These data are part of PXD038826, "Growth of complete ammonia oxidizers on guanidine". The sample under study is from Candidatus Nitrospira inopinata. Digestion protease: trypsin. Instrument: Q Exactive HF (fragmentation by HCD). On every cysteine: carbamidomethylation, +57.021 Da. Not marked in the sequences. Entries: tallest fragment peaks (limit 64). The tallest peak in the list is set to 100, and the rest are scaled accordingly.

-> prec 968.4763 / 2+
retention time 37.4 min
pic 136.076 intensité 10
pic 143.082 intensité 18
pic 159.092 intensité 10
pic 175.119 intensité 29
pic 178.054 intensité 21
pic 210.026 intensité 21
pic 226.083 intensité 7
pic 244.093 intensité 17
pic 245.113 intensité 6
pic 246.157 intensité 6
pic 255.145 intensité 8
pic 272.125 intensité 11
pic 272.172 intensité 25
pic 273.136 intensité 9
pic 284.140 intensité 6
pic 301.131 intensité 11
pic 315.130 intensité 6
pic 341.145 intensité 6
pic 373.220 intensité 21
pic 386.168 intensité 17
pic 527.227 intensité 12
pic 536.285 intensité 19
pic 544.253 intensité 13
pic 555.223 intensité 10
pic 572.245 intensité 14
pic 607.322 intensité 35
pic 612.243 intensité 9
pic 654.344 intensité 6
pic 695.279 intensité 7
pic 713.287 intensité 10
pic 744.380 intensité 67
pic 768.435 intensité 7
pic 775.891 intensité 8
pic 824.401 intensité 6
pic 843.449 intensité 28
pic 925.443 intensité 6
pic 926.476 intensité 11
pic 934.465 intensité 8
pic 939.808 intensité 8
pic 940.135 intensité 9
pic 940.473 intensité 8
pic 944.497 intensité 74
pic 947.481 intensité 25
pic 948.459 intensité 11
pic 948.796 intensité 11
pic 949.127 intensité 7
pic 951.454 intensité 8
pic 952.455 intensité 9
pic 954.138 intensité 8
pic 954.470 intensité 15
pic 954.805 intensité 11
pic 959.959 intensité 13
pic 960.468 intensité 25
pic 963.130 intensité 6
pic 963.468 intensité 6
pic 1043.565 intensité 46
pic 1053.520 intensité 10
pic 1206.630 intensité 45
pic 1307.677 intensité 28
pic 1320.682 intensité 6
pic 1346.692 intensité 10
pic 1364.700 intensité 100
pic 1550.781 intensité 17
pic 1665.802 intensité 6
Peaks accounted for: {"175.119": "y1", "272.172": "y2", "373.220": "y3", "536.285": "y4", "607.322": "y5", "744.380": "y6", "843.449": "y7", "944.497": "y8", "1043.565": "y9", "1206.630": "y10", "1307.677": "y11", "654.344": "y11++", "1364.700": "y12", "1550.781": "y13", "775.891": "y13++", "143.082": "b2", "272.125": "b3", "386.168": "b4", "572.245": "b5", "255.145": "y2-NH3", "1346.692": "y12-H2O", "824.401": "y14-NH3++", "555.223": "b5-NH3", "612.243": "b6-NH3", "713.287": "b7-NH3", "544.253": "a5", "959.959": "parent-NH3++", "226.083": "int. EN-H2O", "244.093": "int. EN", "273.136": "int. NW-CO", "301.131": "int. NW", "315.130": "int. AEN", "136.076": "Y immonium", "159.092": "W immonium", "960.468": "parent-NH3++ isotope"}
Peptide call: AAENWGTYVTVHAYTPR (near certain)
Formula: C88H126N24O26; Calculated monoisotopic mass: 1934.9275 Da; Precursor error: +5.4 ppm; Matched intensity: 74%; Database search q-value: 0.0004; Source protein: Amidohydrolase (NITINOP_2052, A0A0S4KUP1); Residues: 254-270